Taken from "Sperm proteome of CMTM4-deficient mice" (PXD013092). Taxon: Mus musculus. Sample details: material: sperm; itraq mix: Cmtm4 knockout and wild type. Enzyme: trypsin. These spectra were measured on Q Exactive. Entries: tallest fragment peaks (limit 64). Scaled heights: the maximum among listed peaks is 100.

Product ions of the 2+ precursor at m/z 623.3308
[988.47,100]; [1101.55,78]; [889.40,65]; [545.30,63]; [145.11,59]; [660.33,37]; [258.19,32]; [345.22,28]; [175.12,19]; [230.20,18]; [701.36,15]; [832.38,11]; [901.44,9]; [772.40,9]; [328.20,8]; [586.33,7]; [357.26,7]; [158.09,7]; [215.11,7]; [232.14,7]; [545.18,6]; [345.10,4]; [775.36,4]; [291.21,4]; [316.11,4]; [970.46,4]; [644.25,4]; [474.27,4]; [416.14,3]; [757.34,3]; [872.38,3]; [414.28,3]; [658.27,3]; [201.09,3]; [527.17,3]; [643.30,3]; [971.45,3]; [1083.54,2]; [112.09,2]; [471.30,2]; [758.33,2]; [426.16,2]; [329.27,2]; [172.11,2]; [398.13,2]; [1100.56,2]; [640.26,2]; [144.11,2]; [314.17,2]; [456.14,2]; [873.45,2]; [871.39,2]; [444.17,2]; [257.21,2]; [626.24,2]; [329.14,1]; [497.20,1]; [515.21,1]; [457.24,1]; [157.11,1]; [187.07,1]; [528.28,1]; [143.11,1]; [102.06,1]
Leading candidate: [+144.1021]-IVGGDDAELGR
Confidence: 99%
Chemical formula: C49[13C]3H88N15[15N]O19 | Calculated mass: 1244.6483 Da | Mass error: -1.0 ppm | Share of listed intensity explained: 81% | Cleavages seen: 10 of 10 | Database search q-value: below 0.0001
Labelled peaks:
[988.47,100] (y10); [1101.55,78] (n/a); [889.40,65] (y9); [545.30,63] (y5); [145.11,59] (cleaved tag); [660.33,37] (y6); [258.19,32] (b1); [345.22,28] (y3); [175.12,19] (y1); [230.20,18] (a1); [701.36,15] (b6); [832.38,11] (y8); [901.44,9] (b8); [772.40,9] (b7); [328.20,8] (y3-NH3); [586.33,7] (b5); [357.26,7] (b2); [158.09,7] (y1-NH3); [215.11,7] (y2-NH3); [232.14,7] (y2); [545.18,6] (n/a); [345.10,4] (int. GGDD); [775.36,4] (y7); [291.21,4] (n/a); [316.11,4] (int. DAE); [970.46,4] (y10-H2O); [644.25,4] (n/a); [474.27,4] (y4); [416.14,3] (n/a); [757.34,3] (n/a); [872.38,3] (y9-NH3); [414.28,3] (b3); [658.27,3] (n/a); [201.09,3] (int. AE); [527.17,3] (n/a); [643.30,3] (y6-NH3); [971.45,3] (y10-NH3); [1083.54,2] (n/a); [112.09,2] (imm(R-NH3)); [471.30,2] (b4); [758.33,2] (y7-NH3); [426.16,2] (n/a); [329.27,2] (a2); [172.11,2] (n/a); [398.13,2] (n/a); [1100.56,2] (n/a); [640.26,2] (n/a); [144.11,2] (n/a); [314.17,2] (int. AEL); [456.14,2] (n/a); [873.45,2] (n/a); [871.39,2] (y9-H2O); [444.17,2] (n/a); [257.21,2] (n/a); [626.24,2] (n/a); [329.14,1] (int. VGGD); [497.20,1] (n/a); [515.21,1] (n/a); [457.24,1] (y4-NH3); [157.11,1] (y1-H2O); [187.07,1] (int. DA); [528.28,1] (y5-NH3); [143.11,1] (n/a); [102.06,1] (imm(E))